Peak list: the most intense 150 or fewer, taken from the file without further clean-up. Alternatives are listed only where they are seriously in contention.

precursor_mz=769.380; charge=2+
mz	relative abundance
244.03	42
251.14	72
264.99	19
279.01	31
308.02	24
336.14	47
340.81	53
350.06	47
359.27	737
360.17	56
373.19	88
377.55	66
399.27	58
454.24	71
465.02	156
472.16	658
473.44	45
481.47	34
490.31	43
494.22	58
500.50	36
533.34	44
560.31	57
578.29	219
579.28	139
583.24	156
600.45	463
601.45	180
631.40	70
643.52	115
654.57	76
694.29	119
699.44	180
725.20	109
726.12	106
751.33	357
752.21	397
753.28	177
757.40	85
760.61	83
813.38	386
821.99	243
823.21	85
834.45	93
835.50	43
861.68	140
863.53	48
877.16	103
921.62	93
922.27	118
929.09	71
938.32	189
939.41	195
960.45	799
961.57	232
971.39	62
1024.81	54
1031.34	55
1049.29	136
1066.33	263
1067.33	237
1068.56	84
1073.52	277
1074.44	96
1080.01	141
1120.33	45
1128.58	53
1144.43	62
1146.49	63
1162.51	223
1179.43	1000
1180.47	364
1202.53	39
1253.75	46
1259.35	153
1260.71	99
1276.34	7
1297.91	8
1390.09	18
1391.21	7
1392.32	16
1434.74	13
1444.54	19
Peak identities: y3 +PDK = 359.27, y4 +L = 472.16, y5 +Q = 600.45, y6 +V = 699.44, y6(2+) = 350.06, y7 +N = 813.38, y8 +F = 960.45, y9 +I = 1073.52, y10 +E = 1202.53, b2 +DY = 279.01, b3 +G = 336.14, b4 +E = 465.02, b5 +I = 578.29, b6 +F = 725.20, b8 +NV = 938.32, b9 +Q = 1066.33, b10 +L = 1179.43, y2-H2O = 244.03, y4-H2O = 454.24, y5-NH3 = 583.24, b5-H2O = 560.31, b9-NH3 = 1049.29, b10-NH3 = 1162.51, a2 = 251.14, a3 = 308.02, y11 or b11-NH3 = 1259.35, precursor-H2O(2+) = 760.61, y3 13C = 360.17, y5 13C = 601.45, y8 13C = 961.57, y9 13C = 1074.44, b10 13C = 1180.47
Sequence: DYGEIFNVQLPDK, 99%
Monoisotopic mass: 1536.7460 Da | Matched intensity: 63% | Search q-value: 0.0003 | From protein: ATPase family AAA domain-containing protein 2 (ATAD2, Q6PL18) | Position in protein: 914-926 | Taxon: Homo sapiens | Stretches of unproven order: D1-Y2, P11-K13

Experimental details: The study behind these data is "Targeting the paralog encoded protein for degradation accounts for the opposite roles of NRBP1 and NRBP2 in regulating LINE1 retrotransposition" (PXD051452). Sample from Homo sapiens. Sample details: strain: MCF-7; material: cells; extract: immunoprecipitate, in-gel trypsin digest. Protease used: trypsin. The fragment scans are low resolution (about ±0.5 m/z).